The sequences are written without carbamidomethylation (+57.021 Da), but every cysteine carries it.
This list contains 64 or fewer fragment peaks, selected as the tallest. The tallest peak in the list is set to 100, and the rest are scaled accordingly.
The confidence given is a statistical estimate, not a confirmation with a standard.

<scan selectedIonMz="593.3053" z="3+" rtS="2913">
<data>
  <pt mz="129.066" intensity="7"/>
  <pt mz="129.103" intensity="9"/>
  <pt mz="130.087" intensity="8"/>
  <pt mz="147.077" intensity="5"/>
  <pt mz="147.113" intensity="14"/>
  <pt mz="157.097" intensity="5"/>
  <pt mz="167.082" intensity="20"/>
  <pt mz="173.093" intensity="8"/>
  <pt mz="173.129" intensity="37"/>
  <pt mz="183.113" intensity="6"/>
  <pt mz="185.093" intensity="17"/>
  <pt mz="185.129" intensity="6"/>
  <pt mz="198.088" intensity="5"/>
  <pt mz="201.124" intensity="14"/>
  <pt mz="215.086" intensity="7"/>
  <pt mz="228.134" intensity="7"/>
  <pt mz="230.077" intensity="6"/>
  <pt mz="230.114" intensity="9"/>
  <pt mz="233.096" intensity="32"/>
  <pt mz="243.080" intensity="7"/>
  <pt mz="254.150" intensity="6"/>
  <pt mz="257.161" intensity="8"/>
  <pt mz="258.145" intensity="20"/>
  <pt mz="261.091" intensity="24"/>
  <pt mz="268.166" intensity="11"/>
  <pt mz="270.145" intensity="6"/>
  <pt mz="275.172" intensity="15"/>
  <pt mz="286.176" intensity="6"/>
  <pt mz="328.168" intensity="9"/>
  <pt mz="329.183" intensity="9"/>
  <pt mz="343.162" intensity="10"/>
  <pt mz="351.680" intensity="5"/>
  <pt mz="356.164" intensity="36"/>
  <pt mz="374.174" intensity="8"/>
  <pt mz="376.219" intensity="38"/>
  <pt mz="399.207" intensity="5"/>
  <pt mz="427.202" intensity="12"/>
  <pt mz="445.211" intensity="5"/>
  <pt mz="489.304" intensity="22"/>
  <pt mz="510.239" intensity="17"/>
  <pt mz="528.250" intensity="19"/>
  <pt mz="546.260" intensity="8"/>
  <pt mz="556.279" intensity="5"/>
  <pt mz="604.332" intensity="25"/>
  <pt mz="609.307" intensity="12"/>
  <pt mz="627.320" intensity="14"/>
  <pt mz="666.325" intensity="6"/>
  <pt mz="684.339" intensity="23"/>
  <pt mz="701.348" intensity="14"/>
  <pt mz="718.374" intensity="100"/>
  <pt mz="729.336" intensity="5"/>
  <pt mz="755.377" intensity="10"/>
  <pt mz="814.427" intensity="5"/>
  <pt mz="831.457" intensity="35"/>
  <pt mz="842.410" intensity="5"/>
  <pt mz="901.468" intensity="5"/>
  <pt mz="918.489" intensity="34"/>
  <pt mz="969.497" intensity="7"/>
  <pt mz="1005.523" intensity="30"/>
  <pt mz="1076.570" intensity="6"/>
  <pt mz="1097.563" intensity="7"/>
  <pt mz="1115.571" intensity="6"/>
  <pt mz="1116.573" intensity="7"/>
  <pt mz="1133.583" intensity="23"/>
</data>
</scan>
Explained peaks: 129.066 = int. GA, 129.103 = y1-H2O, 130.087 = y1-NH3, 147.113 = y1, 157.097 = int. VG, 173.093 = int. AT, 173.129 = int. TV-CO, 183.113 = int. TV-H2O, 185.129 = int. LA, 201.124 = int. TV, 228.134 = int. LN, 230.077 = int. ND, 230.114 = int. TQ, 233.096 = a2, 243.080 = b2-H2O, 257.161 = y2-H2O, 258.145 = y2-NH3, 261.091 = b2, 268.166 = int. LAT-H2O, 275.172 = y2, 286.176 = int. LAT, 329.183 = int. ATVG, 343.162 = int. LND, 356.164 = b3-H2O, 374.174 = b3, 376.219 = y3, 427.202 = b4-H2O, 445.211 = b4, 489.304 = y4, 528.250 = b5-H2O, 546.260 = b5, 604.332 = y5, 627.320 = b6-H2O, 684.339 = b7-H2O, 701.348 = y6-NH3, 718.374 = y6, 755.377 = b8-H2O, 814.427 = y7-NH3, 831.457 = y7, 842.410 = b9-H2O, 901.468 = y8-NH3, 918.489 = y8, 1005.523 = y9, 1115.571 = y11-H2O, 1116.573 = y11-H2O isotope, 1133.583 = y11
Call: EMLATVGASSLNDLTQK [0.99]
Mods: none; Formula: C74H128N20O28S; Bond coverage: 14 of 16; Protein match: Glycine dehydrogenase (decarboxylating) (gcvP, Q7N199); Taxon: Photorhabdus laumondii; Neutral mass: 1776.894 Da

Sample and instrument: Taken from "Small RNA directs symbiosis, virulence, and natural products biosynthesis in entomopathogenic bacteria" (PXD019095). Sample organism: Photorhabdus laumondii. The study examines how the Hfq-dependent small RNA ArcZ controls specialized metabolite production in entomopathogenic bacteria by base-pairing with the mRNA of the repressor HexA. Label-free proteomics of bacterial cell pellets was used alongside transcriptomics to describe the regulon. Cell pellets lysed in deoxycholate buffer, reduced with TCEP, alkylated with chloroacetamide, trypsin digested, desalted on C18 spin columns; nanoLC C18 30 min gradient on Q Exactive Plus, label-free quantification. Proteolytic enzyme: trypsin.